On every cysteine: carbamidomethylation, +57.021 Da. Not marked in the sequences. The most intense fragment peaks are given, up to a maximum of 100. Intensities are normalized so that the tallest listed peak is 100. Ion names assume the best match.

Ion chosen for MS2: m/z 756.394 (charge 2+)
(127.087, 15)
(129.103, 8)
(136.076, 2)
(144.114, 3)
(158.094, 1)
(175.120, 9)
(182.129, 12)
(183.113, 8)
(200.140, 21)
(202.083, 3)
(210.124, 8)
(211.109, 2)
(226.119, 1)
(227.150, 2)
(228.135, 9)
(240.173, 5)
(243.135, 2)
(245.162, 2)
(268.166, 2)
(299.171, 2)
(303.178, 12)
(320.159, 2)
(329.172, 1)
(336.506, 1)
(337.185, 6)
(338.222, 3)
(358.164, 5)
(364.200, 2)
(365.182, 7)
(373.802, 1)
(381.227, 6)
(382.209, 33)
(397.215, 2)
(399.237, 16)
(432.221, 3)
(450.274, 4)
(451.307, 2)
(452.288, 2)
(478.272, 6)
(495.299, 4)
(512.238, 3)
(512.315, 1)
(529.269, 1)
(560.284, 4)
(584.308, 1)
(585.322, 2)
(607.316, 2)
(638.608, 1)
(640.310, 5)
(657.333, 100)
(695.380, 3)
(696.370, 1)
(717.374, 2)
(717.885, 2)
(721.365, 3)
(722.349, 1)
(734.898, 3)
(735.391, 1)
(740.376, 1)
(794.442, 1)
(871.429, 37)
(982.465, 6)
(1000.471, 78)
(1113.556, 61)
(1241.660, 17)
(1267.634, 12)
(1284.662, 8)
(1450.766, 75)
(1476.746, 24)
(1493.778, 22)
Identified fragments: y(1) +R at 175.120, y(2) +Q at 303.178, y(3) +E at 432.221, y(4) +Q at 560.284, y(5) +P at 657.333, y(7) +DV at 871.429, y(8) +E at 1000.471, y(9) +I at 1113.556, y(10) +K(+43.01) at 1284.662, b(2) +QV at 228.135, b(3) +K(+43.01) at 399.237, b(4) +I at 512.315, y(1)-NH3 at 158.094, y(5)-NH3 at 640.310, y(8)-H2O at 982.465, y(10)-NH3 at 1267.634, b(2)-H2O at 210.124, b(2)-NH3 at 211.109, b(3)-H2O at 381.227, b(3)-NH3 at 382.209, a(2) at 200.140, internal PQ at 226.119, internal IE at 243.135, internal IED at 358.164
Top hit: QVK(+43.01)IEDVPQEQR
How sure: 90%
Could also be: none
Modifications: carbamylation on K3; Monoisotopic mass: 1510.7740 Da; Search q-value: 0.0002; Neutral mass: 1510.773 Da; Stretches of unproven order: Q1-V2, D6-V7

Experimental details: Organism: Enterobacter cloacae. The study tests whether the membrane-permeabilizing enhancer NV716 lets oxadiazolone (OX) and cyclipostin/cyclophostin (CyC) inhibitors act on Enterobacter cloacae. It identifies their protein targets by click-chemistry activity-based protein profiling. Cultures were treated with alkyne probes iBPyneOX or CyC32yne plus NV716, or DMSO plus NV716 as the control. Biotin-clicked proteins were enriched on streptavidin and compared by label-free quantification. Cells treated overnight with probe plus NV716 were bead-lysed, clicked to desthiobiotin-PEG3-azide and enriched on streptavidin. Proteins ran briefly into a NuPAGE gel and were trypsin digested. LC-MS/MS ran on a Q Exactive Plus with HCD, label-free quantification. Experimental condition: strain: ATCC 23355; material: cell lysate; extract: streptavidin enrichment of click-labelled proteins. Digestion: trypsin. Spectrometer: Q Exactive Plus. The peak lists were processed by MaxQuant, which moves fragments of known charge to their 1+ m/z.